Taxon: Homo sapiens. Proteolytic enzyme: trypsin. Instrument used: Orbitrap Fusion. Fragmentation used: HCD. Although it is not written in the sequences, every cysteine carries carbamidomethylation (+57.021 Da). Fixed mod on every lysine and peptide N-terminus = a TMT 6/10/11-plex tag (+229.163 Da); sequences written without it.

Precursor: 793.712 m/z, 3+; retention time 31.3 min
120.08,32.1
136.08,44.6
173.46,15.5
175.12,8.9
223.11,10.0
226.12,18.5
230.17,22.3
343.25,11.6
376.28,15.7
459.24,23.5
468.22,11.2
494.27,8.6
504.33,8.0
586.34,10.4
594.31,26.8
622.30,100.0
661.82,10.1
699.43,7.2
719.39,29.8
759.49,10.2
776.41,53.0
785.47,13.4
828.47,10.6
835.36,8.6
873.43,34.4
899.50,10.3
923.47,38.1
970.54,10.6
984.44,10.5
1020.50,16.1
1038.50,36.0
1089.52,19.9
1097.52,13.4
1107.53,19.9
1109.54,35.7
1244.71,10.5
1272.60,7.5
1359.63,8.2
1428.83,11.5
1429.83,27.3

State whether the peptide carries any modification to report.
None.

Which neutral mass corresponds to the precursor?
Neutral mass = 3 × (m/z − 1.00728) = 2378.114 Da.

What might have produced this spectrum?
DNYPPGFSYADFGPQFTAR (99%)

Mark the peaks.
175.12,y1+
494.27,y4+
719.39,y6+
776.41,y7+
923.47,y8+
1038.50,y9+
1109.54,y10+
1272.60,y11+
1359.63,y12+
459.24,b2+
622.30,b3+
873.43,b6+
1020.50,b7+
1107.53,b8+
1089.52,b8-H2O+
594.31,a3+
226.12,internal PQ
120.08,F immonium
136.08,Y immonium
230.17,tag ion

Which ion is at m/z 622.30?
m/z 622.30 is b3+: the first 3 residues (DNY), charge 1+.

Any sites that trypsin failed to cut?
Zero missed sites.